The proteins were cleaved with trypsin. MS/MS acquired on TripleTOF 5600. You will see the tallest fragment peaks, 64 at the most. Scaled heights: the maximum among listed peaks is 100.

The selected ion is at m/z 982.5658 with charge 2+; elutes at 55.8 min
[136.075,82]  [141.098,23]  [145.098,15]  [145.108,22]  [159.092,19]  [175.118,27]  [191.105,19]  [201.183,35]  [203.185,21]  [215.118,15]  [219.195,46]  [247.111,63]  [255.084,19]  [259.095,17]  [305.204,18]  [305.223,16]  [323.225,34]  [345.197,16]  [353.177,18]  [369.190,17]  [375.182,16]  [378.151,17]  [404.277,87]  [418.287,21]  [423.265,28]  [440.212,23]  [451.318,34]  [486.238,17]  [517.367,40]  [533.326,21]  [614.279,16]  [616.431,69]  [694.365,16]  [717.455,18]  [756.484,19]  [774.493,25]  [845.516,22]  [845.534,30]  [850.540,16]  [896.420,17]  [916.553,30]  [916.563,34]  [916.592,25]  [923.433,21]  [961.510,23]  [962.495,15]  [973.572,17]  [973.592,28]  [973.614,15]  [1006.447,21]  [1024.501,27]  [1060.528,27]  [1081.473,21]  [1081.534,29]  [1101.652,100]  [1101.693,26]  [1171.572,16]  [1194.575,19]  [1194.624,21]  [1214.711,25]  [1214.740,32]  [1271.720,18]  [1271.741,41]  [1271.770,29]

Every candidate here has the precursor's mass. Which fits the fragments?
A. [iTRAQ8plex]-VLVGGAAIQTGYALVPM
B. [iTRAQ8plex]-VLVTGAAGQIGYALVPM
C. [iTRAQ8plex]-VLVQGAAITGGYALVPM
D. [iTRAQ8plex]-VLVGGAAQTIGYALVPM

Select B ([iTRAQ8plex]-VLVTGAAGQIGYALVPM). Tally of matched b and y ions: 6 for A, 11 for B, 6 for C and 7 for D.

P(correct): 99%
Fragment assignments: 136.075 (Y immonium) | 247.111 (y2) | 404.277 (b1) | 517.367 (b2) | 616.431 (b3) | 756.484 (b5-H2O) | 774.493 (b5) | 845.534 (b6) | 916.563 (b7) | 973.572 (p-H2O(2+)) | 973.592 (b8) | 1101.652 (b9) | 1214.740 (b10) | 1271.770 (b11)